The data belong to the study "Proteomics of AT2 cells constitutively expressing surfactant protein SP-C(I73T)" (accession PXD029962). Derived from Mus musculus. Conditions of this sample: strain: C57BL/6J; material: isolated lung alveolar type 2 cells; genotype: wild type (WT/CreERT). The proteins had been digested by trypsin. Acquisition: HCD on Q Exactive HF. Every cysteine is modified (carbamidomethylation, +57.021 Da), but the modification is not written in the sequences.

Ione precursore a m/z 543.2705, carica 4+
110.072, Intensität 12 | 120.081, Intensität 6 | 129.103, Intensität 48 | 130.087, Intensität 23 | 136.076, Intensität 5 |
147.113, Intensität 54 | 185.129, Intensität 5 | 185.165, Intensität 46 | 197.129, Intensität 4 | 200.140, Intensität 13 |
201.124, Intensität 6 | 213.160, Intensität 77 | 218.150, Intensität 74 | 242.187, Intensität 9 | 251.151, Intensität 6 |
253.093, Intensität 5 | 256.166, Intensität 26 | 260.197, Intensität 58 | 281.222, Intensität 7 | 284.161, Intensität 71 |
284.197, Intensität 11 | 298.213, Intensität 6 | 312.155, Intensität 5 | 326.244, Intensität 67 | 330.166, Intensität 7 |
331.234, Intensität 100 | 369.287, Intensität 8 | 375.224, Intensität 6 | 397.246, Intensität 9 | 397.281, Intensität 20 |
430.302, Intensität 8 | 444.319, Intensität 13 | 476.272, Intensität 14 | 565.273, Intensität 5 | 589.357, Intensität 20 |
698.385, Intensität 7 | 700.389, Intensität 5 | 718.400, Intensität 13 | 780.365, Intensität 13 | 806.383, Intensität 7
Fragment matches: 218.150 y2; 147.113 y1; 129.103 y1-H2O; 130.087 y1-NH3; 200.140 y2-H2O; 110.072 imm(H); 698.385 b6; 298.213 internal ILA; 120.081 imm(F); 201.124 y2-NH3
Suggested sequence: ERDILAHENDNLQEQFAK (uncertain, 60%); or other (uncertain, 40%)